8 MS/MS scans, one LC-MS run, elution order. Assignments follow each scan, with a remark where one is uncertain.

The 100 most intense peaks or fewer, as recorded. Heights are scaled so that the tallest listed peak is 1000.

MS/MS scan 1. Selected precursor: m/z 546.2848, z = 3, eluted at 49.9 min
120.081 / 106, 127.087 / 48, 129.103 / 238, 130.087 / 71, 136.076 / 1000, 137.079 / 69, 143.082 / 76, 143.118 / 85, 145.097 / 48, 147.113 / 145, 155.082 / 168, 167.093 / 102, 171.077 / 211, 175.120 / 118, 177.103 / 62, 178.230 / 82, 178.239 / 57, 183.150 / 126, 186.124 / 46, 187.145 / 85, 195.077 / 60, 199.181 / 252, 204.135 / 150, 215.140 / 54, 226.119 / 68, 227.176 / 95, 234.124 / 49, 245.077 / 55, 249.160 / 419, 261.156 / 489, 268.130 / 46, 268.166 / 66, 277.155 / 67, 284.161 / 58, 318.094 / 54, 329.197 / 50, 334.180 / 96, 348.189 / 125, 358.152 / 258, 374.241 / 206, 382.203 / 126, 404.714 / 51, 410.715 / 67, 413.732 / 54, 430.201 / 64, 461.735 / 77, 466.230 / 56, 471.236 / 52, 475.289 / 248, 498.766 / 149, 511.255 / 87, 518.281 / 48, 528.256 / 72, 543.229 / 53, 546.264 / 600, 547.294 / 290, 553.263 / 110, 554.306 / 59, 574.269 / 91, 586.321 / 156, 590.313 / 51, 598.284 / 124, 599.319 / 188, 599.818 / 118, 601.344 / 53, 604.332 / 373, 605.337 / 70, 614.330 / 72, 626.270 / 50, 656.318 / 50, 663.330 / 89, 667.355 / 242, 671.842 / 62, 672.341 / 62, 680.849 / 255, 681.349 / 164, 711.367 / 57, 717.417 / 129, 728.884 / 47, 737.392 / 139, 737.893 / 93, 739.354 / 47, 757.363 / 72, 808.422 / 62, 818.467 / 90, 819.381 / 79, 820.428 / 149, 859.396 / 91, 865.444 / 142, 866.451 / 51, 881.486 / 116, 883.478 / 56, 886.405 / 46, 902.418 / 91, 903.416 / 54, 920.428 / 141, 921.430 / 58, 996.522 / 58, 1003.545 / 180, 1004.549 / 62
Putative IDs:
1) YLYH[+57.0215]GQTLETLGGK | 75%
Peak identities: 129.103 y1-H2O, 130.087 y1-NH3, 136.076 Y immonium, 137.079 Y immonium iso1, 147.113 y1, 186.124 y2-H2O, 187.145 int. TL-CO, 204.135 y2, 215.140 int. TL, 249.160 a2, 261.156 y3, 277.155 b2, 358.152 int. YH[+57.0215], 374.241 y4, 471.236 int. LYH[+57.0215], 475.289 y5, 528.256 int. LYH[+57.0215]G, 543.229 int. YH[+57.0215]GQ, 586.321 y6-H2O, 590.313 y11-H2O²⁺, 599.319 y11²⁺, 599.818 y11²⁺ iso1, 604.332 y6, 605.337 y6 iso1, 671.842 y12-H2O²⁺, 672.341 y12-NH3²⁺, 680.849 y12²⁺, 681.349 y12²⁺ iso1, 717.417 y7, 728.884 y13-NH3²⁺, 737.392 y13²⁺, 737.893 y13²⁺ iso1, 818.467 y8, 819.381 b6, 902.418 b7-H2O, 903.416 b7-H2O iso1, 920.428 b7, 921.430 b7 iso1, 1003.545 y10, 1004.549 y10 iso1

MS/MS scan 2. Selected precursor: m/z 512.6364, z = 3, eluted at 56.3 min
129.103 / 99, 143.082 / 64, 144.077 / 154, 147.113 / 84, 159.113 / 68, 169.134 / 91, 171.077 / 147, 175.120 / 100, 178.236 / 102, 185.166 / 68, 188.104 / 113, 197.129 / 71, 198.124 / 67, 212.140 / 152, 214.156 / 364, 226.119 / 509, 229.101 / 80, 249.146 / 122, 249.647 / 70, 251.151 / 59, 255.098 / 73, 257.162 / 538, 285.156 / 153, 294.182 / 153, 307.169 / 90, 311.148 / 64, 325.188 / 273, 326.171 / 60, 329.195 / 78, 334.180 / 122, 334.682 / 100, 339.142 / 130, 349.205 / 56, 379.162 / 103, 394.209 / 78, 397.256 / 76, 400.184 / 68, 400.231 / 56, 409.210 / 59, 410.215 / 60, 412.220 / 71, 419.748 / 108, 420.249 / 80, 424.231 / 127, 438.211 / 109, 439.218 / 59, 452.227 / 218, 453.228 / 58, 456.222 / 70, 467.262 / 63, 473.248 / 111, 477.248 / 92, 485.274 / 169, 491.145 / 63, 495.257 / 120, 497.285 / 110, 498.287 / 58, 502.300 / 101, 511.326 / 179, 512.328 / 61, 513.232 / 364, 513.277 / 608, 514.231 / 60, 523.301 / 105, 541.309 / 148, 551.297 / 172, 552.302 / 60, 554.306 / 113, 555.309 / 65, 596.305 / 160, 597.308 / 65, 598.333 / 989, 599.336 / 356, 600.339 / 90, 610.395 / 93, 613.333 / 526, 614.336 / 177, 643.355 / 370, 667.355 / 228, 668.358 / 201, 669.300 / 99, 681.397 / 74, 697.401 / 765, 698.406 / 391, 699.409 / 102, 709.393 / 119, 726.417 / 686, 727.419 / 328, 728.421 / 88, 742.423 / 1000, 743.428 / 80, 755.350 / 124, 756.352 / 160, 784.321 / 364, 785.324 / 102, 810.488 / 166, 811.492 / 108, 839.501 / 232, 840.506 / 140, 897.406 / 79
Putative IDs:
1) [+57.0215]-KGLEQLLVGGSHLK | 65%
Peak identities: 129.103 y1-H2O, 147.113 y1, 226.119 b2-NH3, 307.169 b5²⁺, 339.142 int. GGSH, 349.205 y7²⁺, 397.256 y3, 467.262 b4-H2O, 485.274 b4, 523.301 y5-H2O, 541.309 y5, 596.305 b5-NH3, 597.308 b5-NH3 iso1, 598.333 y6, 599.336 y6 iso1, 600.339 y6 iso2, 613.333 b5, 614.336 b5 iso1, 697.401 y7, 698.406 y7 iso1, 699.409 y7 iso2, 709.393 b6-NH3, 726.417 b6, 727.419 b6 iso1, 728.421 b6 iso2, 810.488 y8, 811.492 y8 iso1, 839.501 b7, 840.506 b7 iso1

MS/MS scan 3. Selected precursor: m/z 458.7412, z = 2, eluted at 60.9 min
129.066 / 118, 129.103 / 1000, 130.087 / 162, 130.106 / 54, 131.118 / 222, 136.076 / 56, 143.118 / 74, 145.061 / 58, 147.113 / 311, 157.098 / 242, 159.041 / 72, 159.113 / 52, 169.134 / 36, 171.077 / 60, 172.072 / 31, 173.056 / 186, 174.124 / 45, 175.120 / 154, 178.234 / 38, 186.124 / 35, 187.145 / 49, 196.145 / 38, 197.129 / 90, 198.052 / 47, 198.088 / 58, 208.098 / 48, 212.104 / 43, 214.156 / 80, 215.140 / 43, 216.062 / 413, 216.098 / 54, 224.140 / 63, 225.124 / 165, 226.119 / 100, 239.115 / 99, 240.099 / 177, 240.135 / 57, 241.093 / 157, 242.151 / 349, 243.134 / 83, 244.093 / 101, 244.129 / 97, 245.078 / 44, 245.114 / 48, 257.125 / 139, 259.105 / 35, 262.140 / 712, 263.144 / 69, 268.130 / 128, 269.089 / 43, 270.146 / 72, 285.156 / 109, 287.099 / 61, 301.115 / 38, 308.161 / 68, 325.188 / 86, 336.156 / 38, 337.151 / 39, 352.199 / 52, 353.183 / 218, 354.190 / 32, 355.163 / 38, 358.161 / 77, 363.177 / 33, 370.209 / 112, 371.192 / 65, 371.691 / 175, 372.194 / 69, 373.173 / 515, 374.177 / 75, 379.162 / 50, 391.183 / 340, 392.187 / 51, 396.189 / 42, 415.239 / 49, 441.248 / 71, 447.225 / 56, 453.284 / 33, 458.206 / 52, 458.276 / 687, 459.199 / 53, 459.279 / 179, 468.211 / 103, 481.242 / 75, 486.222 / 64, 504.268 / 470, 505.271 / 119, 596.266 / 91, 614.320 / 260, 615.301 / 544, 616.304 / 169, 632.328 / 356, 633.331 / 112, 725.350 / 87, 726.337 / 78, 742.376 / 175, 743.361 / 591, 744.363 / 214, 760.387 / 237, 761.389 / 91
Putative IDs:
1) [+43.0058]-LQQLEDK | 85%
Bonds covered: 6 of 6
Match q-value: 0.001
Source protein: Alpha-1-antiproteinase (SERPINA1, P34955)
Species: Bos taurus
Peak identities: 129.103 a1, 130.087 y1-NH3, 130.106 a1 iso1, 147.113 y1, 157.098 b1, 214.156 int. QL-CO, 215.140 int. LE-CO, 225.124 int. LE-H2O, 242.151 int. QL, 243.134 int. LE, 244.129 y2-H2O, 245.078 int. ED, 245.114 y2-NH3, 257.125 int. QQ, 262.140 y2, 263.144 y2 iso1, 268.130 b2-NH3, 285.156 b2, 353.183 int. QLE-H2O, 354.190 int. QLE-H2O iso1, 358.161 int. LED, 370.209 int. QQL, 371.192 int. QLE, 371.691 y6-H2O²⁺, 372.194 y6-H2O²⁺ iso1, 373.173 y3-H2O, 374.177 y3-H2O iso1, 391.183 y3, 392.187 y3 iso1, 396.189 b3-NH3, 486.222 int. QLED, 504.268 y4, 505.271 y4 iso1, 614.320 y5-H2O, 615.301 y5-NH3, 616.304 y5-NH3 iso1, 632.328 y5, 633.331 y5 iso1, 742.376 y6-H2O, 743.361 y6-NH3, 744.363 y6-NH3 iso1, 760.387 y6, 761.389 y6 iso1

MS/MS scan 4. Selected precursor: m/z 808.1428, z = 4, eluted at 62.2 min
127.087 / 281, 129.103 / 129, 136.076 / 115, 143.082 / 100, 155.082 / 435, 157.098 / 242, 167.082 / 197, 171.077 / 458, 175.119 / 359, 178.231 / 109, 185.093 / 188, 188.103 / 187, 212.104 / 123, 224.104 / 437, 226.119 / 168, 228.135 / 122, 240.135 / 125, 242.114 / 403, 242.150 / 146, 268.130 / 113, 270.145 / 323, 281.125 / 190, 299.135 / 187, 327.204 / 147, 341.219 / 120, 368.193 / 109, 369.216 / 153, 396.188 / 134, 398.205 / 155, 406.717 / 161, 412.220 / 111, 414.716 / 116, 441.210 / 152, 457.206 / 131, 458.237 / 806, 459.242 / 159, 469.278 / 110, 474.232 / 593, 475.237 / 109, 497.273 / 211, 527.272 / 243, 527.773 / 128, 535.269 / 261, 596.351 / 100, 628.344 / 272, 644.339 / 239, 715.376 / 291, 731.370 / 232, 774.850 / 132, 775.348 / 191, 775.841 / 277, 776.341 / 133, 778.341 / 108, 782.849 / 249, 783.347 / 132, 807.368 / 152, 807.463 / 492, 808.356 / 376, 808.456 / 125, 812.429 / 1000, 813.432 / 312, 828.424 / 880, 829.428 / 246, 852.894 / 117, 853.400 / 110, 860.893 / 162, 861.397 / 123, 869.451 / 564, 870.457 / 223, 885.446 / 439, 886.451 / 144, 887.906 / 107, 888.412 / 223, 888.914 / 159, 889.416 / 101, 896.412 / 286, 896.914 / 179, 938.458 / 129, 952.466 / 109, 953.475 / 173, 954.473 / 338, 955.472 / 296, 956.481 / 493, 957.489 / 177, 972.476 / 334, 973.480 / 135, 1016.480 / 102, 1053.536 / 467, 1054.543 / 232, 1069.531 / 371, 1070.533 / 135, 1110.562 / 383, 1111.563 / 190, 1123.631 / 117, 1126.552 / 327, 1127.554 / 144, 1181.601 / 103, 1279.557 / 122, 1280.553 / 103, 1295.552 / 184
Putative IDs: unknown

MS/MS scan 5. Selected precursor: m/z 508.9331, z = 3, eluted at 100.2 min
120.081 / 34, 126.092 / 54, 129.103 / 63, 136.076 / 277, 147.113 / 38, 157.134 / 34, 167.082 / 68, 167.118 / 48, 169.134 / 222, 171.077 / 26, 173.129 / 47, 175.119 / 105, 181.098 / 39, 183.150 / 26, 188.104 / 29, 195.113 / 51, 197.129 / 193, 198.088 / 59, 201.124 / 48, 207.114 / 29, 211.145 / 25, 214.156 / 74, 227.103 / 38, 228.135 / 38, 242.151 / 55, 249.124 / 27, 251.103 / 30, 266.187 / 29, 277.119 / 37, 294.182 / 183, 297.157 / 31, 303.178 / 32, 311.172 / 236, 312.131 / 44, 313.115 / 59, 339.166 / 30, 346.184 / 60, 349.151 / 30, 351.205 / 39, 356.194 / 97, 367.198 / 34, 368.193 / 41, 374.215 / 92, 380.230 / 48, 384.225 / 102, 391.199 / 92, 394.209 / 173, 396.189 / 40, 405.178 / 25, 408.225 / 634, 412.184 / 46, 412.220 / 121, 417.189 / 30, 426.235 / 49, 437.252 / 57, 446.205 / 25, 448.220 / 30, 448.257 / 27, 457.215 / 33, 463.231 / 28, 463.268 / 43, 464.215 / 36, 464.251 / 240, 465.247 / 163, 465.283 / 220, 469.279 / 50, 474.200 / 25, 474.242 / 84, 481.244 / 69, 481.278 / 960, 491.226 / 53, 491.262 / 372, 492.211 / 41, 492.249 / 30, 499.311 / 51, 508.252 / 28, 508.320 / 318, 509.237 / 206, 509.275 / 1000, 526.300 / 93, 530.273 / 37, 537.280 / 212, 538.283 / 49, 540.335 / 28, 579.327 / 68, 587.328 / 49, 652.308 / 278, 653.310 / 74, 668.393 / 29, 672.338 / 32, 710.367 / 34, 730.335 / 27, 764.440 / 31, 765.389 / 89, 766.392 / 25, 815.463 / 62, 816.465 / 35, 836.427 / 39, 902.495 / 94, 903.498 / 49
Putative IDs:
1) [+57.0215]-ALNLGYALDYAQR | 70%
Peak identities: 136.076 Y immonium, 175.119 y1, 214.156 a2, 242.151 b2, 303.178 y2, 339.166 b3-NH3, 356.194 b3, 374.215 y3, 469.279 b4, 526.300 b5, 537.280 y4, 538.283 y4 iso1, 652.308 y5, 653.310 y5 iso1, 672.338 b6-NH3, 765.389 y6, 766.392 y6 iso1, 836.427 y7

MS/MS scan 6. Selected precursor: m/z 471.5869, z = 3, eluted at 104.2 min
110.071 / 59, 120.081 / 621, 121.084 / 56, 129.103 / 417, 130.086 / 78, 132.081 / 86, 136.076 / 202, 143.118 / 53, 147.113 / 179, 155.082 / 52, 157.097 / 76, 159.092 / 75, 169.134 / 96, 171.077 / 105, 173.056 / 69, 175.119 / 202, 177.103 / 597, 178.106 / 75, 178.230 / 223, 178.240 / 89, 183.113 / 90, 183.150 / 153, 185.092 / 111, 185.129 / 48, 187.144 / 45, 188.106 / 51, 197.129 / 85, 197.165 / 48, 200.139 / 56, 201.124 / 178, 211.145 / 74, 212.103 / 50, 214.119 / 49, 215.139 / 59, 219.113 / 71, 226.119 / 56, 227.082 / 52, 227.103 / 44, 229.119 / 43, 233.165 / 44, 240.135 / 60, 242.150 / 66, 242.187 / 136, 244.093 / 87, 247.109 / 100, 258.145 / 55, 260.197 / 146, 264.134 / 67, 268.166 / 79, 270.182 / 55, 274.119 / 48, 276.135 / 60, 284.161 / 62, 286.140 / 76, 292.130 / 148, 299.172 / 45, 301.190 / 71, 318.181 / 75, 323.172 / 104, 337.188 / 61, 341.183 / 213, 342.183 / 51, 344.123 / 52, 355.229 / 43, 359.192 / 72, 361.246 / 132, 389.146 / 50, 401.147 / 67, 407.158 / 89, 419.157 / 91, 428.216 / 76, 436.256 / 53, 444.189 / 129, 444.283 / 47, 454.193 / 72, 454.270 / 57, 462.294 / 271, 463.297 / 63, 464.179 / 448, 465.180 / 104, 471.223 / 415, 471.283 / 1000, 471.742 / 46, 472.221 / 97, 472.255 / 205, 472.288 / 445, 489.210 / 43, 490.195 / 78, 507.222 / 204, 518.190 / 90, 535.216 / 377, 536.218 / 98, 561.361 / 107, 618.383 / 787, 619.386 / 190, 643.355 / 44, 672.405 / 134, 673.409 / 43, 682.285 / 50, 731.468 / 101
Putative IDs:
1) [+57.0215]-FSDGAFLGVTTLK | 75%
Peak identities: 120.081 F immonium, 121.084 F immonium iso1, 129.103 y1-H2O, 130.086 y1-NH3, 147.113 y1, 157.097 int. GV, 173.056 int. DG, 177.103 a1, 178.106 a1 iso1, 183.113 int. VT-H2O, 187.144 int. TL-CO, 197.129 int. TL-H2O, 201.124 int. VT, 215.139 int. TL, 219.113 int. AF, 240.135 int. GVT-H2O, 242.187 y2-H2O, 244.093 int. DGA, 258.145 int. GVT, 260.197 y2, 264.134 a2, 270.182 int. LGV, 274.119 b2-H2O, 276.135 int. GAF, 292.130 b2, 318.181 int. FLG, 359.192 int. GVTT, 361.246 y3, 389.146 b3-H2O, 407.158 b3, 444.283 y4-H2O, 462.294 y4, 463.297 y4 iso1, 464.179 b4, 465.180 b4 iso1, 507.222 a5, 535.216 b5, 536.218 b5 iso1, 561.361 y5, 618.383 y6, 619.386 y6 iso1, 682.285 b6, 731.468 y7

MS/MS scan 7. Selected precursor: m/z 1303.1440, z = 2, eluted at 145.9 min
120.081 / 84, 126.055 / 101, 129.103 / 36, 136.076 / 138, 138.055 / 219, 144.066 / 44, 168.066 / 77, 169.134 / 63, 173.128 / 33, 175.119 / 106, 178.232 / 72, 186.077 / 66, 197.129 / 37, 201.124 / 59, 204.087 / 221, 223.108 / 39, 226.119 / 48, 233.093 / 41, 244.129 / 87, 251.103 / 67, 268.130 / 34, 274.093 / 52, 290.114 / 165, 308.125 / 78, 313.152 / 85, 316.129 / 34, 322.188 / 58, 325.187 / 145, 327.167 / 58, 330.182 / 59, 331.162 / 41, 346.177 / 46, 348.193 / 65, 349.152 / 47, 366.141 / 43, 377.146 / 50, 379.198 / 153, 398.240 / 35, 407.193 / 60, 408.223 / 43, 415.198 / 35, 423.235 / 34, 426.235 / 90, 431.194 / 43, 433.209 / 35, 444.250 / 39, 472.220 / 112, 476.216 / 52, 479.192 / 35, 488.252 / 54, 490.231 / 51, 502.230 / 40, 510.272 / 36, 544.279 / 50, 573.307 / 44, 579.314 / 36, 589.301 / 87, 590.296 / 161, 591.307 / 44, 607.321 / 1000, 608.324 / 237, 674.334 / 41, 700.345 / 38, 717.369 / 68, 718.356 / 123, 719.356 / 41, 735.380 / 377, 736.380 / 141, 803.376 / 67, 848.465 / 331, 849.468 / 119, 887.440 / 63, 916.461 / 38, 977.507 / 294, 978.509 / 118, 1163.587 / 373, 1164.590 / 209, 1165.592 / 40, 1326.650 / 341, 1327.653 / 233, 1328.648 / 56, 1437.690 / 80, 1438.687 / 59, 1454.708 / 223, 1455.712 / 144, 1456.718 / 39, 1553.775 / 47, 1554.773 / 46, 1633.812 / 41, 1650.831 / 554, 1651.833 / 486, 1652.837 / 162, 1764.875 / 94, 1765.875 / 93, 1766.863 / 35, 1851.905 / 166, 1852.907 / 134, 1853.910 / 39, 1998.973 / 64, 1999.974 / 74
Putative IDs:
1) YSGVSLFSNPVQYWEIQPSTFR | 99%
Bonds covered: 18 of 21
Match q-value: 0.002
Source protein: Decorin (DCN, P07585)
Species: Homo sapiens
Peak identities: 120.081 F immonium, 136.076 Y immonium, 169.134 int. PV-CO, 173.128 int. SL-CO, 175.119 y1, 197.129 int. PV, 201.124 int. SL, 223.108 a2, 226.119 int. QP, 233.093 b2-H2O, 244.129 int. SGV, 251.103 b2, 290.114 b3-H2O, 308.125 b3, 313.152 int. QPS, 316.129 int. WE, 322.188 y2, 325.187 int. PVQ, 330.182 int. SLF-H2O, 331.162 int. SGVS, 348.193 int. SLF, 349.152 int. FSN, 379.198 a4, 407.193 b4, 423.235 y3, 426.235 int. IQPS, 433.209 int. PSTF, 476.216 b5-H2O, 479.192 int. YWE, 488.252 int. PVQY, 510.272 y4, 589.301 b6-H2O, 590.296 y5-NH3, 607.321 y5, 608.324 y5 iso1, 674.334 int. PVQYW, 717.369 y6-H2O, 718.356 y6-NH3, 719.356 y6-NH3 iso1, 735.380 y6, 736.380 y6 iso1, 803.376 int. PVQYWE, 848.465 y7, 849.468 y7 iso1, 977.507 y8, 978.509 y8 iso1, 1163.587 y9, 1164.590 y9 iso1, 1165.592 y9 iso2, 1326.650 y10, 1327.653 y10 iso1, 1328.648 y10 iso2, 1437.690 y11-NH3, 1438.687 y11-NH3 iso1, 1454.708 y11, 1455.712 y11 iso1, 1456.718 y11 iso2, 1553.775 y12, 1554.773 y12 iso1, 1633.812 y13-NH3, 1650.831 y13, 1651.833 y13 iso1, 1652.837 y13 iso2, 1764.875 y14, 1765.875 y14 iso1, 1851.905 y15, 1852.907 y15 iso1, 1853.910 y15 iso2, 1998.973 b17, 1999.974 b17 iso1

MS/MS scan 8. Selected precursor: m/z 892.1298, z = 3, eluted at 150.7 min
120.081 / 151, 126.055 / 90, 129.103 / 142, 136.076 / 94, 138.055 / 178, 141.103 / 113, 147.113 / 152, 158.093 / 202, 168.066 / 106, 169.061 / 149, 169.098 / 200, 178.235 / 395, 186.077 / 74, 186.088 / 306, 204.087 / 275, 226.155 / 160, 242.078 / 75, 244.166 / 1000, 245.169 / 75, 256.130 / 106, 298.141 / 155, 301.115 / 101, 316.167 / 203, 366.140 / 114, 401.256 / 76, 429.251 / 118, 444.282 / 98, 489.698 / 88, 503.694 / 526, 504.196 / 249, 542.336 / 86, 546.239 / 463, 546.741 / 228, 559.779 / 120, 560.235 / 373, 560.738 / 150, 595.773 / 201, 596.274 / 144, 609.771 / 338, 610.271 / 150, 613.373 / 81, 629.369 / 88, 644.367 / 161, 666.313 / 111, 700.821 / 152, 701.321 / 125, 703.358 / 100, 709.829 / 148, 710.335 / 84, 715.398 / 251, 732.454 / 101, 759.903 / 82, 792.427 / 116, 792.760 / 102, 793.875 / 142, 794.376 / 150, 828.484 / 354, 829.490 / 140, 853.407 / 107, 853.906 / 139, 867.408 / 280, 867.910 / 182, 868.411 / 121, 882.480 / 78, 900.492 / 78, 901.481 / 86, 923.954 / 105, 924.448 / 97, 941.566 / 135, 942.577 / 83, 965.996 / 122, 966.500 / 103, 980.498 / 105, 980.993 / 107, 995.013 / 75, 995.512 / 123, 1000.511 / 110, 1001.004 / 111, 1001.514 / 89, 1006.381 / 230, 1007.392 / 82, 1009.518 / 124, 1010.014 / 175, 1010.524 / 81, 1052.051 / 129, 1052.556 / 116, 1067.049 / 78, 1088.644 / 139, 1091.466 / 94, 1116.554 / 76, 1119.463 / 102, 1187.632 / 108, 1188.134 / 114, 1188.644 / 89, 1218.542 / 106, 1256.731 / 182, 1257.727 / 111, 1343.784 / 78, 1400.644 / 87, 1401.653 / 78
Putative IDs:
1) NADPAELEQIVLSPAFILAAESLPK with a calcium ion in place of two protons (+37.947 Da) (unlocalised) | 90%
Source protein: Collagen alpha-3(VI) chain (COL6A3, P12111)
Species: Homo sapiens
Peak identities: 120.081 F immonium, 129.103 y1-H2O, 147.113 y1, 158.093 a2, 169.061 b2-NH3, 186.088 b2, 226.155 y2-H2O, 244.166 y2, 245.169 y2 iso1, 256.130 int. SPA, 301.115 b3, 316.167 int. PAF, 429.251 int. PAFI, 444.282 y4, 542.336 int. PAFIL, 613.373 int. PAFILA, 644.367 y6, 715.398 y7, 828.484 y8, 829.490 y8 iso1, 941.566 y9, 942.577 y9 iso1, 1006.381 b9, 1007.392 b9 iso1, 1088.644 y10, 1091.466 a10, 1119.463 b10, 1187.632 y22²⁺, 1188.134 y22²⁺ iso1, 1188.644 y22²⁺ iso2, 1218.542 b11, 1256.731 y12, 1257.727 y12 iso1, 1400.644 b13-H2O, 1401.653 b13-H2O iso1

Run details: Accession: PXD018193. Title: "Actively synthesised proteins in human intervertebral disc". The biological material was derived from Homo sapiens. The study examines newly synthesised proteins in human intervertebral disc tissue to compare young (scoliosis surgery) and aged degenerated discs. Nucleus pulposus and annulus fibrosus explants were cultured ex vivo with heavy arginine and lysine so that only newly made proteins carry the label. Sample conditions: material: annulus fibrosus; clinical group: adolescent idiopathic scoliosis (young, non-degenerated); treatment: ex vivo explant culture with heavy arginine and lysine in hypoxia (1% oxygen); time: 7 days; medium: arginine- and lysine-free alpha-MEM with 10% dialysed FBS, Arg6 and Lys4. Digestion of the proteins employed trypsin. Fragmentation: HCD; instrument: Orbitrap Fusion Lumos.